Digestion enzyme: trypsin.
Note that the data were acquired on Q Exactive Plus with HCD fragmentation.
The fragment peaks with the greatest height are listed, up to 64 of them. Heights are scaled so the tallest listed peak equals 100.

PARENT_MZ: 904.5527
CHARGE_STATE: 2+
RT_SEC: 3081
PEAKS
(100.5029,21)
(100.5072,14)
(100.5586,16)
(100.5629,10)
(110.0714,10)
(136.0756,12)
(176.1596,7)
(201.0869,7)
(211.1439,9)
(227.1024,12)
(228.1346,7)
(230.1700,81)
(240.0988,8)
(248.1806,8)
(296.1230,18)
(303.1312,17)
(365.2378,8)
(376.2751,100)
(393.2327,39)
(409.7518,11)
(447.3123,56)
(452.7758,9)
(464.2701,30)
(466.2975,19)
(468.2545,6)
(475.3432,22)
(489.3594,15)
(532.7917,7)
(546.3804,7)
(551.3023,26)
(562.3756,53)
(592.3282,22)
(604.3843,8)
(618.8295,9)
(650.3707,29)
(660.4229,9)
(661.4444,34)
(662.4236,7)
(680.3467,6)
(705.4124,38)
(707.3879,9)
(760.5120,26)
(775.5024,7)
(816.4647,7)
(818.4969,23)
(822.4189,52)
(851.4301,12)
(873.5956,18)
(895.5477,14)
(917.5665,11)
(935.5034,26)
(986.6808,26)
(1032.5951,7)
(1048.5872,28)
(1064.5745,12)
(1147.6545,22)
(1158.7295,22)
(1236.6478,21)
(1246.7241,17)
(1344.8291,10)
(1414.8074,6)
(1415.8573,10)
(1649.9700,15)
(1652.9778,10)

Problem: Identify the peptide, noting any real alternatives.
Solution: (+229.16)-YASVGDIIVVSVK(+229.16) - 0.99

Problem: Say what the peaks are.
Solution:
376.2751  y(1)
475.3432  y(2)
562.3756  y(3)
661.4444  y(4)
760.5120  y(5)
873.5956  y(6)
986.6808  y(7)
1158.7295  y(9)
1344.8291  y(11)
1415.8573  y(12)
393.2327  b(1)
464.2701  b(2)
551.3023  b(3)
650.3707  b(4)
707.3879  b(5)
822.4189  b(6)
935.5034  b(7)
1048.5872  b(8)
1147.6545  b(9)
1246.7241  b(10)
1414.8074  b(12)-H2O
365.2378  a(1)
895.5477  precursor-H2O++
136.0756  imm Y
230.1700  whole tag
Looks chimeric with: (+229.16)-ASGFLLVDAESGDTEYVNNEQNLNLAQGAGIQSAM(+15.99)NVAK(+229.16) (5+, m/z 903.46): y(2) 447.3123, y(3) 546.3804, b(4) 592.3282, y(4) 660.4229, b(5) 705.4124, b(6) 818.4969, b(7) 917.5665, b(8) 1032.5951